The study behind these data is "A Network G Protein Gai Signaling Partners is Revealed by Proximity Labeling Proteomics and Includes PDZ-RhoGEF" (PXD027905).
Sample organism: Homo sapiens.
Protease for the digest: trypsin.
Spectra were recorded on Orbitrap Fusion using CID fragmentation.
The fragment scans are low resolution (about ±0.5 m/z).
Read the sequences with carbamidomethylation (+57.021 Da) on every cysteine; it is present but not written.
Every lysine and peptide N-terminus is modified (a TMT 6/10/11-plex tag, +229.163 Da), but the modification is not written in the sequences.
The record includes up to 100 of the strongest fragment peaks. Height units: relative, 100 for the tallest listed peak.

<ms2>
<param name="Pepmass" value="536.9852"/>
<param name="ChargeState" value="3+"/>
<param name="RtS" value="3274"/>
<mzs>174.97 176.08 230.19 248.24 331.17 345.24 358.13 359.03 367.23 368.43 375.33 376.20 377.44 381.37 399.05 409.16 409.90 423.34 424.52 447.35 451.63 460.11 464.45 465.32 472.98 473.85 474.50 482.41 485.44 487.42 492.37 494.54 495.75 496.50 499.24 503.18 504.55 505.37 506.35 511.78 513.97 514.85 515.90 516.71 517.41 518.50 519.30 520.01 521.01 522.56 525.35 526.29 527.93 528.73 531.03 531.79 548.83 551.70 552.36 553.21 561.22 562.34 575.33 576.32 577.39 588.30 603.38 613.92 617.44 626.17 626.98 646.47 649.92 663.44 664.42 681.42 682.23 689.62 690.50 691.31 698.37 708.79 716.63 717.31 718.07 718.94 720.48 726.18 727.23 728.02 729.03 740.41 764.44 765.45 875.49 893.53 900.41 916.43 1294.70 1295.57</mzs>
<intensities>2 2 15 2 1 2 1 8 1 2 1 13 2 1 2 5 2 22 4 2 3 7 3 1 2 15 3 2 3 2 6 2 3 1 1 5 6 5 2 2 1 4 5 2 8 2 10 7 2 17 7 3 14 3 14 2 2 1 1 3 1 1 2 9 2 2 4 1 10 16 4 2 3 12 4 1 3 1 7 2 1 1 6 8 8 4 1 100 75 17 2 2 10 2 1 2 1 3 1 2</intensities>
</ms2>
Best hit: EKETSAEK
Chance of being right: 0.99
Alternatives: n/a
Modifications: only the fixed ones; Elemental formula: C61[13C]12H124N13[15N]3O23; Calculated mass: 1607.9339 Da; Share of listed intensity explained: 23%; From protein: MYND-type zinc finger-containing chromatin reader ZMYND8 (ZMYND8, Q9ULU4); Residues: 1106-1113; Taxon: Homo sapiens
Fragment annotation: 376.20 y1, 576.32 y3, 663.44 y4, 764.44 y5, 626.17 y7(2+), 423.34 b3(2+), 473.85 b4(2+), 517.41 b5(2+), 617.44 b7(2+), 359.03 b1 or b2(2+), 531.03 precursor-H2O(3+), 577.39 y3 13C, 664.42 y4 13C, 765.45 y5 13C